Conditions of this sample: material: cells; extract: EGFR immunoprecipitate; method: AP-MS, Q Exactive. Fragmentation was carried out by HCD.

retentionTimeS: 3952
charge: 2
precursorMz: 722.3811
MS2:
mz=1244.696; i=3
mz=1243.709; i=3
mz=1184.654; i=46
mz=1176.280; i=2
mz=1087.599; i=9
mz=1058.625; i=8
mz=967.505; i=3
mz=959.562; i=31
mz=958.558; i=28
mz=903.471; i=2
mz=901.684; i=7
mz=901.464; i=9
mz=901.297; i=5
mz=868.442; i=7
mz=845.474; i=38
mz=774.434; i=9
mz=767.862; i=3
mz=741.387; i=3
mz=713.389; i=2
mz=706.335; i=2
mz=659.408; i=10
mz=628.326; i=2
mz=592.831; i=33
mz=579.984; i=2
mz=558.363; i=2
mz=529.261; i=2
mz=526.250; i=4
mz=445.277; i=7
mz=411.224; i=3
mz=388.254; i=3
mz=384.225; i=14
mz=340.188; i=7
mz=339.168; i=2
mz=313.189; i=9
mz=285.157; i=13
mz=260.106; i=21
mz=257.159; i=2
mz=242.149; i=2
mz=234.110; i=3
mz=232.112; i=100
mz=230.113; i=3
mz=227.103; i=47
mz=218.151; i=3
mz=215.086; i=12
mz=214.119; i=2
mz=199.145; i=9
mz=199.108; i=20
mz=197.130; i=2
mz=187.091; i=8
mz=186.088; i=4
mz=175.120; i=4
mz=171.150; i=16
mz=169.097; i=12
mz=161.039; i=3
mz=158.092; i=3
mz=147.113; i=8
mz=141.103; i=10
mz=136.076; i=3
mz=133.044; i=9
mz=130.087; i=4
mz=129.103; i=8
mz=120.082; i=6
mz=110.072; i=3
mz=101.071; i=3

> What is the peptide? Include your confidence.
C(+57.02)VPEIADTLGAVAK [99%]

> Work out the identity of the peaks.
{"232.112": "a2", "227.103": "internal PE", "1184.654": "y12", "845.474": "y9", "592.831": "y12++", "959.562": "y10 isotope", "958.558": "y10", "260.106": "b2", "199.108": "internal PE-CO", "659.408": "y7", "133.044": "a1", "1087.599": "y11", "774.434": "y8", "129.103": "y1-H2O", "147.113": "y1", "445.277": "y5", "340.188": "internal PEI", "130.087": "y1-NH3", "526.250": "internal PEIAD", "218.151": "y2", "411.224": "internal PEIA", "388.254": "y4", "197.130": "internal VP", "242.149": "internal LGA", "558.363": "y6"}

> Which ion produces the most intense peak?
The signal at m/z 232.112 is annotated a2: the first 2 residues (CV), charge 1+, minus CO.

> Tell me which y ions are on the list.
y1, y2, y4, y5, y6, y7, y8, y9, y10, y11 and y12.